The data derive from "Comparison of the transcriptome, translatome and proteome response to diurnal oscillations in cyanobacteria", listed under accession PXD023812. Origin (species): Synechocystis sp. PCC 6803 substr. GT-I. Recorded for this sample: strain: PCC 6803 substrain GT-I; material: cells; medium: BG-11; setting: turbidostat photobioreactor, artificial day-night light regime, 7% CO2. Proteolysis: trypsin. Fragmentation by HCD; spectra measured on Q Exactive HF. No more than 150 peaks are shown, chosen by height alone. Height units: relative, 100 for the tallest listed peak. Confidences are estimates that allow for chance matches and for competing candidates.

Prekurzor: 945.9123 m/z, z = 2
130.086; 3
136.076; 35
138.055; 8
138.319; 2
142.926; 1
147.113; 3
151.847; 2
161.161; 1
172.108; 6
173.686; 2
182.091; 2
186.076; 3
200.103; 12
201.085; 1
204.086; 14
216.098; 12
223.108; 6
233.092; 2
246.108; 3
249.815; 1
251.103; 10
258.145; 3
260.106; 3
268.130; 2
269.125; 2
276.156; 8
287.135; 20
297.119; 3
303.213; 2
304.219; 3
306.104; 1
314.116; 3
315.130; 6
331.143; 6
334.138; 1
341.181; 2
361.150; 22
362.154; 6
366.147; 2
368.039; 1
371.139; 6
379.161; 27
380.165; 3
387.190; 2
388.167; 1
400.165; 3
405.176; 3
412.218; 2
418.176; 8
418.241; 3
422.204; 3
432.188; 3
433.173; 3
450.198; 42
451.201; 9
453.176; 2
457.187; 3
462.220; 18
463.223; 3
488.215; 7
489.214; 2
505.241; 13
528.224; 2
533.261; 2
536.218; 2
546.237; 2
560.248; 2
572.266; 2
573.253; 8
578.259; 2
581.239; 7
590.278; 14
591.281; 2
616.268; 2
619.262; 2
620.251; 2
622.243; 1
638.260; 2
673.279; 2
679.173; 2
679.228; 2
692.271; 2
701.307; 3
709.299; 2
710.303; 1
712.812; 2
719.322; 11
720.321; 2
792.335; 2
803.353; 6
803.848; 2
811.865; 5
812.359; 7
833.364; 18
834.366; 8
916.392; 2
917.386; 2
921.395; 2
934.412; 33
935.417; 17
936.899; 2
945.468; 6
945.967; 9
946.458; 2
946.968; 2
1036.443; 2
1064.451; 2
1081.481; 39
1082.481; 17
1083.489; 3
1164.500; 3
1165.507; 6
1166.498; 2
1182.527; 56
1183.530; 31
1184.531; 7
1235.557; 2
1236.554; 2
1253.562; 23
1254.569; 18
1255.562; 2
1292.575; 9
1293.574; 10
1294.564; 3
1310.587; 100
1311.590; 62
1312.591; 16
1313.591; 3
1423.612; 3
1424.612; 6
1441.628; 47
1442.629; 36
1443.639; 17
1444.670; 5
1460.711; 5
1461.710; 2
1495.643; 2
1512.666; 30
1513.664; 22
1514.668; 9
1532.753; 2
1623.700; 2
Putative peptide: YSQAMGATFTNEQGEEK
ID confidence: high, 99%
Modified residues: none
Formula: C79H119N21O31S
Precursor error: -0.1 ppm
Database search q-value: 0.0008
Source protein: Proline--tRNA ligase (proS, P73942)
Location: 449-465
Species: Synechocystis sp.
Neutral mass: 1889.810 Da
Fragment matches: y1-NH3 (130.086), Y immonium (136.076), y1 (147.113), int QA-CO (172.108), int QA (200.103), int SQ (216.098), a2 (223.108), b2-H2O (233.092), b2 (251.103), y2-H2O (258.145), int AMG (260.106), int SQA-H2O (269.125), y2 (276.156), int SQA (287.135), int EQG-H2O (297.119), int EQG (315.130), int QAM (331.143), b3-H2O (361.150), b3-H2O M+1 (362.154), b3 (379.161), b3 M+1 (380.165), y3-H2O (387.190), int QAMG (388.167), int SQAM (418.176), a4 (422.204), b4-H2O (432.188), b4-NH3 (433.173), b4 (450.198), b4 M+1 (451.201), y4 (462.220), y4 M+1 (463.223), y5-H2O (572.266), y5-NH3 (573.253), b5 (581.239), y5 (590.278), y5 M+1 (591.281), b6-H2O (620.251), b6 (638.260), b7-NH3 (692.271), y6-H2O (701.307), b7 (709.299), b7 M+1 (710.303), y6 (719.322), y6 M+1 (720.321), b8-H2O (792.335), y15-H2O++ (811.865), y15-NH3++ (812.359), y7 (833.364), y7 M+1 (834.366), y8 (934.412), y8 M+1 (935.417), p-H2O++ (936.899), y9-NH3 (1064.451), y9 (1081.481), y9 M+1 (1082.481), y9 M+2 (1083.489), y10-NH3 (1165.507), y10 (1182.527), y10 M+1 (1183.530), y10 M+2 (1184.531), y11-H2O (1235.557), y11-H2O M+1 (1236.554), y11 (1253.562), y11 M+1 (1254.569), y11 M+2 (1255.562), y12-H2O (1292.575), y12-H2O M+1 (1293.574), y12 (1310.587), y12 M+1 (1311.590), y12 M+2 (1312.591), y12 M+3 (1313.591), y13-H2O (1423.612), y13-NH3 (1424.612), y13 (1441.628), y13 M+1 (1442.629), y13 M+2 (1443.639), y14-NH3 (1495.643), y14 (1512.666), y14 M+1 (1513.664), y14 M+2 (1514.668), y15-NH3 (1623.700)